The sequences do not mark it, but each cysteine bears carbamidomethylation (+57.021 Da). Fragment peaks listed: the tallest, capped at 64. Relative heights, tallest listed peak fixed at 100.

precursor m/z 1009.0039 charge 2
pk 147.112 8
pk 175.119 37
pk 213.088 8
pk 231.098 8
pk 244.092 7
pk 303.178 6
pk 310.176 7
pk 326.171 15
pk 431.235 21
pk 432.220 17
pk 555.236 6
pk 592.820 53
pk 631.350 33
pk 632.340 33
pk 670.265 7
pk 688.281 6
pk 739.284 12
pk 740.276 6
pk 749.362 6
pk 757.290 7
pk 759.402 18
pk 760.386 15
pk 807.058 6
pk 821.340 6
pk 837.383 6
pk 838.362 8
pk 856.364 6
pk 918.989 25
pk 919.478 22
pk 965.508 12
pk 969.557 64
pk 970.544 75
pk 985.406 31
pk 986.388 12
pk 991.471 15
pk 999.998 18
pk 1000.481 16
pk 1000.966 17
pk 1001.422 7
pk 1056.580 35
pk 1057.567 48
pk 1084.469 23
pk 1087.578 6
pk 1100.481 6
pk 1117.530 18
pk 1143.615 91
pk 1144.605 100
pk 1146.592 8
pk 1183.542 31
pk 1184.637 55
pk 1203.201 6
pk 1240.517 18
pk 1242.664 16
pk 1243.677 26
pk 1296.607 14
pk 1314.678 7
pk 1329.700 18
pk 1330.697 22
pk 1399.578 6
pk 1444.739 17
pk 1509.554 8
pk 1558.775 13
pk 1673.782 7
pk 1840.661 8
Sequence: ETIDNN(deam)SVSSPLQSLQQR
Est. probability: 95%
PTMs: deamidation on N6
Theoretical neutral mass: 2015.9760 Da
Mass error: +8.6 ppm
Bond coverage: 14 of 17
Protein match: Eukaryotic translation initiation factor 3 subunit E (EIF3E, P60228)
Protein positions: 194-211
Precursor neutral mass: 2015.993 Da
Residues the ladder does not order: E1-T2, P11-L12, S14-L15
Matched peaks: 175.119 -> y1; 303.178 -> y2; 431.235 -> y3; 631.350 -> y5; 759.402 -> y6; 969.557 -> y8; 1056.580 -> y9; 1143.615 -> y10; 1242.664 -> y11; 1329.700 -> y12; 1444.739 -> y13; 1558.775 -> y14; 1673.782 -> y15; 231.098 -> b2; 688.281 -> b6; 213.088 -> b2-18; 326.171 -> b3-18; 555.236 -> b5-18; 670.265 -> b6-18; 757.290 -> b7-18; 856.364 -> b8-18; 999.998 -> precursor-18^2; 1000.481 -> precursor-17^2; 1330.697 -> y12 13C

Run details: In terms of species, the sample is from Homo sapiens. Precursor fragmentation: HCD.